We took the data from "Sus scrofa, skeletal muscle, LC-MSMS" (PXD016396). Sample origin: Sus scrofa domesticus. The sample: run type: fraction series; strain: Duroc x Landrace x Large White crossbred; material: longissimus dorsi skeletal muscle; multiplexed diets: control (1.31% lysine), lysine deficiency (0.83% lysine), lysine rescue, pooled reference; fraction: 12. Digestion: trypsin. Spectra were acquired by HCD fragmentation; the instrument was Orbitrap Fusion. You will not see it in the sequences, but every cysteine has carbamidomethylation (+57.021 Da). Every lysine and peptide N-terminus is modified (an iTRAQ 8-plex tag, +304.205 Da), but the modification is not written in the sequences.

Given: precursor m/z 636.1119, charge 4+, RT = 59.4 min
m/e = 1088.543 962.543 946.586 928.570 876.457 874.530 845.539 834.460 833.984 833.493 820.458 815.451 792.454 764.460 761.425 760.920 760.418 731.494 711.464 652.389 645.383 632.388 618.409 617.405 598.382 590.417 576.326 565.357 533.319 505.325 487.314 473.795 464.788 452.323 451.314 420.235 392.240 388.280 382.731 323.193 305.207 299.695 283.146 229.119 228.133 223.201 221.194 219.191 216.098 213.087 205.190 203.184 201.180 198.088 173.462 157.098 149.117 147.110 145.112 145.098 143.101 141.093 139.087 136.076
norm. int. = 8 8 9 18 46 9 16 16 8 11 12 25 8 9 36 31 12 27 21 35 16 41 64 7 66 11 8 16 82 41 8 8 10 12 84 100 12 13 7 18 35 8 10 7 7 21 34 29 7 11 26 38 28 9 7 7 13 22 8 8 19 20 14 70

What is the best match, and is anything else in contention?
  DIVEDPDKFYIFK, 99%

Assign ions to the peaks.
imm. Y (136.076), DP internal (213.087), VE internal (229.119), y2 2+ (299.695), a1 (392.240), b1 (420.235), y1 (451.314), a2 (505.325), b2 (533.319), y2 (598.382), b3 (632.388), PDK internal (645.383), y3 (711.464), b8 2+ (760.920), b4 (761.425), PDKF internal (792.454), y8 2+ (833.493), b9 2+ (834.460), y4 (874.530), b5 (876.457), b7 (1088.543)

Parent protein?
Sarcalumenin (SRL, F1RK48), residues 701 to 713 (shared; other genes: 1).

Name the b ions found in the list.
b1, b2, b3, b4, b5, b7, b8 and b9.

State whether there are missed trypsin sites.
Yes; the enzyme missed 1, after K8.